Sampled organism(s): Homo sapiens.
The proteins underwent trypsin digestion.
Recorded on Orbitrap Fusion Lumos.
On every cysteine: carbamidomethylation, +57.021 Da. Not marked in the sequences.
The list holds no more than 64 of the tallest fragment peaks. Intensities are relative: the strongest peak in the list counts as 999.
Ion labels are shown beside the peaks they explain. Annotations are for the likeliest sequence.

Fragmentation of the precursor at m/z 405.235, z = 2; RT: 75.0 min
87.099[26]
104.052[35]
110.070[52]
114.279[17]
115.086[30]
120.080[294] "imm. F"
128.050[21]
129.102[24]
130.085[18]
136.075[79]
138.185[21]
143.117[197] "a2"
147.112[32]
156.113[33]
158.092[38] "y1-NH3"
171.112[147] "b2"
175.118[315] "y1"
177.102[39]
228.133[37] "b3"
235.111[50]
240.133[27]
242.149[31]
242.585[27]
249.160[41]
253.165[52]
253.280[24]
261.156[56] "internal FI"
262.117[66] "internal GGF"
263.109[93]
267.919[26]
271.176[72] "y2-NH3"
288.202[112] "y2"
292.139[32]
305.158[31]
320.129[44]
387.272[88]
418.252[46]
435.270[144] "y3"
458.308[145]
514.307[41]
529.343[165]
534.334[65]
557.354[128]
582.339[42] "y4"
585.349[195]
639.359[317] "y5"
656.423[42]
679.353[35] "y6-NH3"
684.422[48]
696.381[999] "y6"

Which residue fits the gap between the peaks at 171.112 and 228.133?
gap=57.021; residue=glycine (G); residue mass=57.021

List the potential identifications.
  LGGFFIR - 0.99

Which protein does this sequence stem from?
Glycerol-3-phosphate acyltransferase 1, mitochondrial (GPAM, Q9HCL2), residues 271 to 277.